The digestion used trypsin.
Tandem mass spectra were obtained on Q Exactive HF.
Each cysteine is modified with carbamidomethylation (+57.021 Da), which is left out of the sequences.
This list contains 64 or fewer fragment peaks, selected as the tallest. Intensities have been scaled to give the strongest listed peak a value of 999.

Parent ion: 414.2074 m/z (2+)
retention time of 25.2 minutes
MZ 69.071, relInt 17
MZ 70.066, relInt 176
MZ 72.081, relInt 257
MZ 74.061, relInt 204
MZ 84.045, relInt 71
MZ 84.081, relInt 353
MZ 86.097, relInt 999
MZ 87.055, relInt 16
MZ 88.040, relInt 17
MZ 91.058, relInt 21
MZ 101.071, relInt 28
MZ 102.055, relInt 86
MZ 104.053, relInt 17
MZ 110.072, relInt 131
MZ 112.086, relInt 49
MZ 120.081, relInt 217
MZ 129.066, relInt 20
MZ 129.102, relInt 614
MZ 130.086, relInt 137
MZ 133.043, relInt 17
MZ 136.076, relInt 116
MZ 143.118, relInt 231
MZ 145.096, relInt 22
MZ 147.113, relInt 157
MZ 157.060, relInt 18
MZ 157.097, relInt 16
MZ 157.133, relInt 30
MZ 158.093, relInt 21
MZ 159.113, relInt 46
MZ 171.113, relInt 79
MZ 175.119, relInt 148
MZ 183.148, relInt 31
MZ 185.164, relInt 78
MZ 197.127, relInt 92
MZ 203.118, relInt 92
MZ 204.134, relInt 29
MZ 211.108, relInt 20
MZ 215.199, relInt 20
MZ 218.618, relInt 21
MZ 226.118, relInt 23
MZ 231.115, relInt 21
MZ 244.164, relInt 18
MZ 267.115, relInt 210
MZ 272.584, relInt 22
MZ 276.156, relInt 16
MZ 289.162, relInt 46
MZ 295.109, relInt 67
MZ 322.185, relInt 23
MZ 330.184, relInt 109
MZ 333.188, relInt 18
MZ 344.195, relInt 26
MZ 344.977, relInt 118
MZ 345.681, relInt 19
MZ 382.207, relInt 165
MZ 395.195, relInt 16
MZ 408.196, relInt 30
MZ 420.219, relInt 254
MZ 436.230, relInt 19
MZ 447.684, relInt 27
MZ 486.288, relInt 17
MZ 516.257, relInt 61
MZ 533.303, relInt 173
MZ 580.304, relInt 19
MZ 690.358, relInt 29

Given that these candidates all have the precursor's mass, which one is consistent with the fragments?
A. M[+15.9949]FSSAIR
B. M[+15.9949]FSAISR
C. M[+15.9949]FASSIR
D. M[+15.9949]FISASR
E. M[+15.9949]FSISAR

Option: D; peptide: M[+15.9949]FISASR. Tally of matched b and y ions: 3 for A, 3 for B, 3 for C, 6 for D and 4 for E.

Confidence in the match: 0.98
Fragment ions: 86.097 imm. L/I | 104.053 imm. M | 112.086 imm. R-NH3 | 120.081 imm. F | 158.093 y1-NH3 | 175.119 y1 | 267.115 a2 | 295.109 b2 | 333.188 y3 | 344.195 b3-CH4SO | 382.207 p-CH4SO^2 | 408.196 b3 | 420.219 y4 | 533.303 y5